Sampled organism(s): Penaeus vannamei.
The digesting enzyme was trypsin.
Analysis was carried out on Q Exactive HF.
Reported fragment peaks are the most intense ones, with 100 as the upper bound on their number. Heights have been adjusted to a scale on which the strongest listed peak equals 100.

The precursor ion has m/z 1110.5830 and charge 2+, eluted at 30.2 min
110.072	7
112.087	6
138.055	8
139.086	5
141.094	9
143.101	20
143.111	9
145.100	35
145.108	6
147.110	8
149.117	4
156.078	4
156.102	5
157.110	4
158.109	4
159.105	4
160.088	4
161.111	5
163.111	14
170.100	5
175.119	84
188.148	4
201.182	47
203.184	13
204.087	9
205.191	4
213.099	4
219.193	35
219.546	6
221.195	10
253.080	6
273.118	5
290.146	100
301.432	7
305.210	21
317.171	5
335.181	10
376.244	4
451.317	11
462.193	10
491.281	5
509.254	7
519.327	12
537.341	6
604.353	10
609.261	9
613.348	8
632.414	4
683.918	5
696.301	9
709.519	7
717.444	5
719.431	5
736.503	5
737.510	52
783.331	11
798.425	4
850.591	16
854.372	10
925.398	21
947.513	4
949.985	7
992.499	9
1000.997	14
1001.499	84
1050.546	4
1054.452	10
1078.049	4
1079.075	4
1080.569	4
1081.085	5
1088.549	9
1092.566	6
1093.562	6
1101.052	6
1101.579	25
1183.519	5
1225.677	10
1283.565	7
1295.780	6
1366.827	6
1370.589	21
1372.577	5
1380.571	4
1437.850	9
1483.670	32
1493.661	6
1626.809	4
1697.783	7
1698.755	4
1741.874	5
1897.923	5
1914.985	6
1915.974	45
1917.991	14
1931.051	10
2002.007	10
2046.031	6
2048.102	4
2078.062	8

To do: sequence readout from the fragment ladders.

For precursor m/z 1110.5830 and charge 2+: neutral mass 2219.151 Da.

For the y series, read from the C-terminus and start from water plus a proton (19.018):
y1 175.119: +156.101 = R
y2 290.146: +115.027 = D
y4 462.193: +172.047 = a gap that may be D + G (this step gives no order)
y5 609.261: +147.068 = F
y6 696.301: +87.040 = S
y7 783.331: +87.030 = S
y8 854.372: +71.041 = A
y9 925.398: +71.026 = A
y10 1054.452: +129.054 = E
y12 1283.565: +229.113 = a gap that may be Q + T (this step gives no order)
y13 1370.589: +87.024 = S
y14 1483.670: +113.081 = L/I
The last y ion falls 736.49 short of MH+, which corresponds to K(+304.21) with the terminal +304.21

The b series is read from the N-terminus and starts from a proton (1.007):
b1 737.510: +736.503 = K(+304.21) with the terminal +304.21
b2 850.591: +113.081 = L/I
b(n) 1295.780: +445.189 = unidentified residues
b(n) 1366.827: +71.047 = A
b(n) 1437.850: +71.023 = A
b(n) 1931.051: +493.201 = unidentified residues
What remains between the final b ion and the whole peptide (MH+, less water)? 271.10 = unidentified residues

Sequence with mass gaps: (+304.21)-K(+304.21)LS[229.113]EAASSF[172.047]DR. L stands for leucine or isoleucine, which have the same mass.

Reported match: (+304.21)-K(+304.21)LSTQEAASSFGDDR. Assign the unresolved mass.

- TQ: calculated 229.106, observed 229.113
- GD: calculated 172.048, observed 172.047
Peptide mass: 2219.164 Da (calculated).

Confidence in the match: 99%
Peak assignments: 112.09 is imm R-NH3, 157.11 is y1-H2O, 175.12 is y1, 273.12 is y2-NH3, 290.15 is y2, 462.19 is y4, 609.26 is y5, 683.92 is b7^2, 696.30 is y6, 709.52 is a1, 719.43 is b8^2, 737.51 is b1, 783.33 is y7, 850.59 is b2, 854.37 is y8, 925.40 is y9, 1054.45 is y10, 1101.58 is p-H2O^2, 1283.57 is y12, 1295.78 is b6, 1366.83 is b7, 1370.59 is y13, 1437.85 is b8, 1483.67 is y14, 1931.05 is b13, 2046.03 is b14